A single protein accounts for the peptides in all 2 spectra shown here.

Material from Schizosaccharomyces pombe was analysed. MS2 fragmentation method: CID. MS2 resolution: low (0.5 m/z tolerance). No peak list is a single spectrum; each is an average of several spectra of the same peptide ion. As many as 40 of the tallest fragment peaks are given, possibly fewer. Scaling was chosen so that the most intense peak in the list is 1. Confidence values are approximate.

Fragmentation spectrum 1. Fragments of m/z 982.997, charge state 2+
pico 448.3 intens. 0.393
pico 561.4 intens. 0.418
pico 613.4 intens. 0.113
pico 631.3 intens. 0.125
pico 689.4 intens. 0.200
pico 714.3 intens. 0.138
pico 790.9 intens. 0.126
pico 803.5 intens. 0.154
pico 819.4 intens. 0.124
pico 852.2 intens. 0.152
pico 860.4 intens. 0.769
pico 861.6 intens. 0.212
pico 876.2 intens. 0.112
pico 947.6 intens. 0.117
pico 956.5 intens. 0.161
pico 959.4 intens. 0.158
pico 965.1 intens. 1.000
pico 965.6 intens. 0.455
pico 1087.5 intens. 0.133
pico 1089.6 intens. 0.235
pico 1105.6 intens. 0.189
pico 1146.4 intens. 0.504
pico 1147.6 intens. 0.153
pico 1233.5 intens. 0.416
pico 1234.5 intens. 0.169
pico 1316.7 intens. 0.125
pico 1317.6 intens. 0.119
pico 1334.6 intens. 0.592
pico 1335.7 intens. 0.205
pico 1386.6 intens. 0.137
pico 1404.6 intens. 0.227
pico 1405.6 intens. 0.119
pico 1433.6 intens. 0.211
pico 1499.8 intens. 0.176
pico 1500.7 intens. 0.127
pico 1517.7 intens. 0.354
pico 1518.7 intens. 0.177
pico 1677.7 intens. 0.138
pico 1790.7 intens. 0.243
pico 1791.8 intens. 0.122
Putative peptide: EAALFVTSGTQGNQLC[Carbamidomethyl]IR
ID confidence: very strong
Alternative assignments: -
Labelled peaks: {"448.3": "y3", "561.4": "y4", "689.4": "y5", "803.5": "y6", "860.4": "y7", "1089.6": "y9", "1146.4": "y10", "1233.5": "y11", "1334.6": "y12", "1433.6": "y13", "790.9": "y14^2+", "631.3": "b6", "819.4": "b8", "876.2": "b9", "1105.6": "b11", "1404.6": "b14", "1517.7": "b15", "1677.7": "b16", "1790.7": "b17", "1316.7": "y12-H2O", "613.4": "b6-H2O", "714.3": "b7-H2O", "959.4": "b10-H2O", "1087.5": "b11-H2O", "1386.6": "b14-H2O", "1499.8": "b15-H2O", "861.6": "y7 isotope", "1147.6": "y10 isotope", "1234.5": "y11 isotope", "1317.6": "y12-H2O isotope", "1335.7": "y12 isotope", "1405.6": "b14 isotope", "1518.7": "b15 isotope", "1791.8": "b17 isotope"}

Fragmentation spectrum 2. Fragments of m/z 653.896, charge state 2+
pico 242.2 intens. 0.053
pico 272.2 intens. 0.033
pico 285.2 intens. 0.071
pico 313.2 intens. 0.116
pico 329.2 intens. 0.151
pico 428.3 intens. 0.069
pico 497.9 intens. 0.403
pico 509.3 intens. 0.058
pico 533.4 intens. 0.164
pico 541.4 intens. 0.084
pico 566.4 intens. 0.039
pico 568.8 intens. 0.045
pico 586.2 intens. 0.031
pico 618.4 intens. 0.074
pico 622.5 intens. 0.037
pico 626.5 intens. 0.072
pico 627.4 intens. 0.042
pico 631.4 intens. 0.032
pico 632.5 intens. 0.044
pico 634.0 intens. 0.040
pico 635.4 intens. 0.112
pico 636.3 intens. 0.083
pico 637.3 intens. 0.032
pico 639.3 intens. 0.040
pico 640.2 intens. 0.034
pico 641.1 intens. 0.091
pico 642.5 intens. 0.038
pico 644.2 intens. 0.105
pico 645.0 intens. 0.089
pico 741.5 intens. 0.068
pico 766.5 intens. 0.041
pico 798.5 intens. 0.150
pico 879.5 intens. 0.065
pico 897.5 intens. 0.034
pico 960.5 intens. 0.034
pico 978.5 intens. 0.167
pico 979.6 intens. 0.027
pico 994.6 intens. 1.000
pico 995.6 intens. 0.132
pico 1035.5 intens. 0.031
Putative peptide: GLAAPVGSIIVGPR
ID confidence: very strong
Alternative assignments: -
Labelled peaks: {"272.2": "y2", "329.2": "y3", "428.3": "y4", "541.4": "y5", "741.5": "y7", "798.5": "y8", "897.5": "y9", "994.6": "y10", "497.9": "y10^2+", "533.4": "y11^2+", "568.8": "y12^2+", "242.2": "b3", "313.2": "b4", "509.3": "b6", "566.4": "b7", "766.5": "b9", "879.5": "b10", "978.5": "b11", "1035.5": "b12", "635.4": "b8-H2O", "960.5": "b11-H2O", "285.2": "a4", "979.6": "b11 isotope", "995.6": "y10 isotope"}

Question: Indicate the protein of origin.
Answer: Probable low-specificity L-threonine aldolase (gly1, O13940).

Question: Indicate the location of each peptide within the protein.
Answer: EAALFVTSGTQGNQLCIR (77-94), GLAAPVGSIIVGPR (227-240).

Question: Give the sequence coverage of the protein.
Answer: 32 of 376 residues (9%).